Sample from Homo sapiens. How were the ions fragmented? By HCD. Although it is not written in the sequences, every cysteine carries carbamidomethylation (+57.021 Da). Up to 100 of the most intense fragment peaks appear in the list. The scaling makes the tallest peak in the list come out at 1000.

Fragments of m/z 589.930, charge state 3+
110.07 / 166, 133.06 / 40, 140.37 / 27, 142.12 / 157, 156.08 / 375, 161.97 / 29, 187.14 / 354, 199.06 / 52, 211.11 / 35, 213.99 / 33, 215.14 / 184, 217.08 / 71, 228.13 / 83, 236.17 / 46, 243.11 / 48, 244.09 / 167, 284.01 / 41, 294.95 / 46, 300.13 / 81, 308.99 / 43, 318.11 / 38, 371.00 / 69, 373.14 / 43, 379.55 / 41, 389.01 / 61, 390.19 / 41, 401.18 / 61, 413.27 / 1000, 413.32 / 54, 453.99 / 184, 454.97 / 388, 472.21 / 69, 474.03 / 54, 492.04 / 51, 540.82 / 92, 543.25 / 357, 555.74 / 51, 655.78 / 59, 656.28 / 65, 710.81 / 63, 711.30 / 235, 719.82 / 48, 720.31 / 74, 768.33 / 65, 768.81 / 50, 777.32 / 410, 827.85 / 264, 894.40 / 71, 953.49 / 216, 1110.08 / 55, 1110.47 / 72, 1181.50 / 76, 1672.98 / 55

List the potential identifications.
ITDQEASEN[Deamidated]HVAATGSH [very strong]

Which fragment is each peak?
110.07 = Imm-H, 156.08 = y1, 187.14 = a2, 215.14 = b2, 217.08 = internal-TD, 243.11 = y2, 244.09 = internal-DQ, 300.13 = y3, 390.19 = y8^2+, 401.18 = y4, 472.21 = y5, 543.25 = y6, 555.74 = y11^2+, 655.78 = y13^2+, 656.28 = y13^2+ iso1, 710.81 = y14-H2O^2+, 711.30 = y14-NH3^2+, 719.82 = y14^2+, 768.33 = y15-H2O^2+, 768.81 = y15-NH3^2+, 777.32 = y15^2+, 827.85 = y16^2+, 894.40 = y9, 1110.47 = y11, 1181.50 = y12

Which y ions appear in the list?
y1, y2, y3, y4, y5, y6, y8, y9, y11, y12, y13, y14, y15 and y16.